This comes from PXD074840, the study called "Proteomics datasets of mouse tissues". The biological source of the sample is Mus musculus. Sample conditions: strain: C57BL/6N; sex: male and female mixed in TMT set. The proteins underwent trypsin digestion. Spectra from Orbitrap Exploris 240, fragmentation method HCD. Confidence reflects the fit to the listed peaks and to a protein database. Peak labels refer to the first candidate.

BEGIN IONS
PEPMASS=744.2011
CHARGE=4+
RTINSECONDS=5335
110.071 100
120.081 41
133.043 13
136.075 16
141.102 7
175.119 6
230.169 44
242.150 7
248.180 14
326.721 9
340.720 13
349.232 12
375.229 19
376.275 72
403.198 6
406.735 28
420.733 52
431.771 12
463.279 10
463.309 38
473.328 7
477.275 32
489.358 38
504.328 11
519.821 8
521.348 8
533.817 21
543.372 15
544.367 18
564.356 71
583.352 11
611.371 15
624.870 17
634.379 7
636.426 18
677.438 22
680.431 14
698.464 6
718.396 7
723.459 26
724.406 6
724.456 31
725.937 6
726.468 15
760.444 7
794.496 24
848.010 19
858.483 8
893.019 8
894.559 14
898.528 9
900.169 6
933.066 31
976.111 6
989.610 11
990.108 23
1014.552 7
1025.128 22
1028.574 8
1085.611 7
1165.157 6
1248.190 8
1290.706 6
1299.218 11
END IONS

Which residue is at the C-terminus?
It is lysine (K).

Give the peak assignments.
y1 +K(tmt) (376.275), y2 +L (489.358), y3 +F (636.426), y4 +S (723.459), y5 +A (794.496), b5 (611.371), b6 +L (724.456), b8 +LG (894.559), b11(2+) +ISK(tmt) (726.468), b14(2+) +GGE (848.010), b16(2+) +LG (933.066), b17(2+) +L (989.610), b18(2+) +A (1025.128), y12-H2O(2+) (724.406), int(GLA) (242.150), F immonium (120.081), whole tag (230.169), b17(2+) 13C (990.108)

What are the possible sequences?
(tmt)-GPGIGLLGISK(tmt)GGELGLAMASFLK(tmt) - 99%

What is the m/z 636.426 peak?
mz=636.426; ion=y3; description=the last 3 residues (FLK), charge 1+

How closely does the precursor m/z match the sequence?
+1.6 ppm, based on a calculated m/z of 744.1999.